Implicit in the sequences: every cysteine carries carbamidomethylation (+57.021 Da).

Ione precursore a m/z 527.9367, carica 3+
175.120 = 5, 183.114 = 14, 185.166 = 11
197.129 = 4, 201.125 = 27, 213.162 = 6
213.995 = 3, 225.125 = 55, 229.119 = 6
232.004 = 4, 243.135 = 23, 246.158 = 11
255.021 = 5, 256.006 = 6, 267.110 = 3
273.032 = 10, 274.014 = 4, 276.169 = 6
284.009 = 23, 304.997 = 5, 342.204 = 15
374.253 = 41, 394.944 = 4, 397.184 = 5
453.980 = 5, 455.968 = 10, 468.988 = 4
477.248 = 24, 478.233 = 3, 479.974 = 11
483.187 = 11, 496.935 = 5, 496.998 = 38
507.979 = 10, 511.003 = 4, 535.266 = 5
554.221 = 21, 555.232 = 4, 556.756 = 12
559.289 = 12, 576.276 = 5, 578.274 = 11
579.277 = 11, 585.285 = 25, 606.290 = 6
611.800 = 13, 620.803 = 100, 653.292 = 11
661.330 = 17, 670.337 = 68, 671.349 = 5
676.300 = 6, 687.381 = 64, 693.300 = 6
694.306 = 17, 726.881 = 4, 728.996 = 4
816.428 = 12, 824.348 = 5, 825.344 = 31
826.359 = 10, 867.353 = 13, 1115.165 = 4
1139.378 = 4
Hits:
#1 (+42.01)-SIVATDHEPTDARK | 0.99
Theoretical neutral mass: 1580.7794 Da
Precursor mass error: +5.6 ppm
Backbone bonds with an ion: 8 of 13
From protein: Glutamyl aminopeptidase (ENPEP, Q07075)
Observed mass: 1580.788 Da
Order not shown by the fragments: T5-D6, P9-D11, A12-K14
Peak identities:
mz,ion
185.166,internal IV-CO
213.162,internal IV
225.125,b2-H2O
243.135,b2
267.110,internal HE
342.204,b3
374.253,y3
477.248,y8(2+)
483.187,internal TDHE
576.276,y10-H2O(2+)
585.285,y10(2+)
611.800,y11-H2O(2+)
620.803,y11(2+)
661.330,y12-H2O(2+)
670.337,y12(2+)
687.381,y6
726.881,y13(2+)
816.428,y7

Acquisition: Source species: Homo sapiens. Digestion protease: trypsin. For these spectra the fragmentation method was HCD.